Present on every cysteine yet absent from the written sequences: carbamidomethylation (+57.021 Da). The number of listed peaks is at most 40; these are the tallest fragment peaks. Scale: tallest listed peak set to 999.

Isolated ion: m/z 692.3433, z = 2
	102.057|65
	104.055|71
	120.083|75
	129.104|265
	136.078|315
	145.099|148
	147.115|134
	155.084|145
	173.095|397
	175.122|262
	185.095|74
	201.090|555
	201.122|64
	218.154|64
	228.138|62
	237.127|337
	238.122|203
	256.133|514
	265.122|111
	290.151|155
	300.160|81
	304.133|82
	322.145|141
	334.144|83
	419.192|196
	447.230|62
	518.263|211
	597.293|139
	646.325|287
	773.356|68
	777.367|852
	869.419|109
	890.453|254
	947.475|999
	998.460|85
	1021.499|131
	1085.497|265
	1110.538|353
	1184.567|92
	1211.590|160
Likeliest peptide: ATTYGIMQVEDR - 99%
Modifications: none
Chemical formula: C58H94N16O21S
Calculated mass: 1382.6500 Da
Error: +15.9 ppm
Matched intensity: 72%
Species: Brochothrix thermosphacta
Neutral mass: 1382.672 Da
Residues whose order the peaks leave open: A1-T2
Matched peaks:
- 175.122: y(1)
- 290.151: y(2)
- 419.192: y(3)
- 518.263: y(4)
- 646.325: y(5)
- 777.367: y(6)
- 890.453: y(7)
- 947.475: y(8)
- 1110.538: y(9)
- 1211.590: y(10)
- 173.095: b(2)
- 597.293: y(10)-H2O^2
- 155.084: b(2)-H2O
- 256.133: b(3)-H2O
- 145.099: a(2)
- 228.138: internal-QV
- 237.127: internal-TY-CO
- 265.122: internal-TY
- 304.133: internal-TYG-H2O
- 322.145: internal-TYG
- 102.057: Imm-E
- 104.055: Imm-M
- 136.078: Imm-Y
Looks chimeric with: AEVSEEM(+15.99)FDLAK, charge 2, m/z 692.83; its peaks: y(1) 147.115, b(2) 201.090, y(2) 218.154, b(3) 300.160, y(7) 869.419, y(8) 998.460, y(9) 1085.497, y(10) 1184.567

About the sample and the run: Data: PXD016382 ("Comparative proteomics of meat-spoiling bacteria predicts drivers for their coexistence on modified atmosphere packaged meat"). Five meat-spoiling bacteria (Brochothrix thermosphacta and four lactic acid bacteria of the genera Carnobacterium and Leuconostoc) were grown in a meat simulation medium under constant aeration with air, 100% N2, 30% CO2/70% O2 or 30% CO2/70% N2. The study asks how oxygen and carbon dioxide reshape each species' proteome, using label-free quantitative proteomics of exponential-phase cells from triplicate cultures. Recorded for this sample: material: bacterial cells; medium: meat simulation medium; time: exponential growth phase. Proteolysis was carried out with trypsin. Note that the data were acquired on Q Exactive HF-X with HCD fragmentation.